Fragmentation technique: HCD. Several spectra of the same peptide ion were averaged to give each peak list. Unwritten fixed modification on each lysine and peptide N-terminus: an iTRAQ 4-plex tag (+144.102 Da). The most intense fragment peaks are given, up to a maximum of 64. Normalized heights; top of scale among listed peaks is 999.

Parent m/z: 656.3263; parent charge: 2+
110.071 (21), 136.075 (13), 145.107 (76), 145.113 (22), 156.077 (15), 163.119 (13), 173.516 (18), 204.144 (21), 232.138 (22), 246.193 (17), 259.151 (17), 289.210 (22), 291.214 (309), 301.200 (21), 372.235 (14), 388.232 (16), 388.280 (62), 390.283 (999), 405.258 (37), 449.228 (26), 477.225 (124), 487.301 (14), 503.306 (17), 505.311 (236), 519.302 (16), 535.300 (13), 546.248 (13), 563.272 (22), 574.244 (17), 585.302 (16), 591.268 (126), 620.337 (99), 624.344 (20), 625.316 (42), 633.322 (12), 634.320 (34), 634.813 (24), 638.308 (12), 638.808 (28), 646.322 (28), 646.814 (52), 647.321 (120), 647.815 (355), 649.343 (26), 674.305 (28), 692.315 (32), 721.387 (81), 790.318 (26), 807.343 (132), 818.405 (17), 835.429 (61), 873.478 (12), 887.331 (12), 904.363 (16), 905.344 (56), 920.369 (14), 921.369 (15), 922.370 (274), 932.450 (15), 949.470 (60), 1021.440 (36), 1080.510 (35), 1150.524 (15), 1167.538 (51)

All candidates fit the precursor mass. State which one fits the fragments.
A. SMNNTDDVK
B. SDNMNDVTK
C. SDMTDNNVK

A: SMNNTDDVK.

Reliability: 99%
Marked peaks: 291.214 y1; 390.283 y2; 505.311 y3; 620.337 y4; 721.387 y5; 835.429 y6; 949.470 y7; 1080.510 y8; 232.138 b1; 477.225 b3; 591.268 b4; 692.315 b5; 807.343 b6; 922.370 b7; 1021.440 b8; 487.301 y3-H2O; 818.405 y6-NH3; 932.450 y7-NH3; 574.244 b4-NH3; 674.305 b5-H2O; 790.318 b6-NH3; 904.363 b7-H2O; 905.344 b7-NH3; 204.144 a1; 449.228 a3; 563.272 a4; 647.321 precursor-H2O++; 647.815 precursor-NH3++; 145.107 whole tag